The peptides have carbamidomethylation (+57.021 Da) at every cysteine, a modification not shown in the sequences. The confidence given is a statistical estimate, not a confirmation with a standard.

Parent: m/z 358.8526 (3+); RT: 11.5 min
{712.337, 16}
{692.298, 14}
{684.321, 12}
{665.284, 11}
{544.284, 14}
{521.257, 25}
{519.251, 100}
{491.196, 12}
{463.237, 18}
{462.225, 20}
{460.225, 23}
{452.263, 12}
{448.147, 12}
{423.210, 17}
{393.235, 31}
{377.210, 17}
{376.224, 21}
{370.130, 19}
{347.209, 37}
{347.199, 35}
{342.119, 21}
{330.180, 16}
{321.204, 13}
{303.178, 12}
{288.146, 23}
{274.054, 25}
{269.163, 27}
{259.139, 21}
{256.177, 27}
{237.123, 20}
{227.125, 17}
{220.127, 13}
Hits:
#1 RVHYGDATR (prob. 99%)
Modified residues: none
Cleavages seen: 5 of 8
Protein's organism: Caulobacter vibrioides
Neutral mass: 1073.536 Da
Order not shown by the fragments: R1-V2, A7-R9
Assigned peaks: y3 at 347.199, y4 at 462.225, y5 at 519.251, b2 at 256.177, b3 at 393.235, y2-NH3 at 259.139, y3-NH3 at 330.180, y6-NH3 at 665.284

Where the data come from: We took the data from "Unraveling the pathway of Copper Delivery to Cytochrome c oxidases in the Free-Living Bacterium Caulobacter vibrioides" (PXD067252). This one is from Caulobacter vibrioides NA1000. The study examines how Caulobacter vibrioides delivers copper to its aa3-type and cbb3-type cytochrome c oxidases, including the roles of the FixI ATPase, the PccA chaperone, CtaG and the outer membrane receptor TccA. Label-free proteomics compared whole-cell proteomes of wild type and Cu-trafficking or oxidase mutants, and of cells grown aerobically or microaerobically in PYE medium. Recorded for this sample: strain: NA1000; material: whole cells. Proteolysis: trypsin. Acquisition was done on timsTOF Pro.